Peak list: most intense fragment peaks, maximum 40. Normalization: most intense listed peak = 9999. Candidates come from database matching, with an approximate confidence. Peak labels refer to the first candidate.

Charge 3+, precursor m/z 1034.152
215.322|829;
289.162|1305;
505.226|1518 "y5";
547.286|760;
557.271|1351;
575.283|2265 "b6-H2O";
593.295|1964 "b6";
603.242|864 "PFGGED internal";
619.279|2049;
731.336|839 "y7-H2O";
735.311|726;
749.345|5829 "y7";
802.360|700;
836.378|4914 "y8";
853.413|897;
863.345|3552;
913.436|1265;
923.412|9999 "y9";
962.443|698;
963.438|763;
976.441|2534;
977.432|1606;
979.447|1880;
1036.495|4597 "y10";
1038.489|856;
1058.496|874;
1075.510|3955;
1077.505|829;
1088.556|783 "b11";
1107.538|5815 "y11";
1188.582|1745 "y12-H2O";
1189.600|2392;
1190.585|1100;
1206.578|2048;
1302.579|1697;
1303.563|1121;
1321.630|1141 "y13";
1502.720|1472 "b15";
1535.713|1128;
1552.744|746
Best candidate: FGSSITPLGDLNQDGYNDVAISSPFGGEDK
ID confidence: 0.90
Alternative assignments: none
Molecular formula: C135H202N34O50
Intensity explained: 54%
Cleavages seen: 10 of 29
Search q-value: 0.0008
From protein: Integrin alpha-5 precursor (itga5, Q5I2A9)
Position in protein: 379-408
Organism: Danio rerio
Order taken from the database: F1-T6, P7-L11, N12-G15, Y16-N17, D18-V19, P24-F25, G26-K30

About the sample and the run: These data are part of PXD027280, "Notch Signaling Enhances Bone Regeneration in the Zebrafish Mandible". Derived from Danio rerio. Sample details: material: regenerating mandible tissue. Proteolytic enzyme: trypsin. Acquired on Q Exactive HF. Fragments with a clear isotope pattern were recalculated as singly charged ions.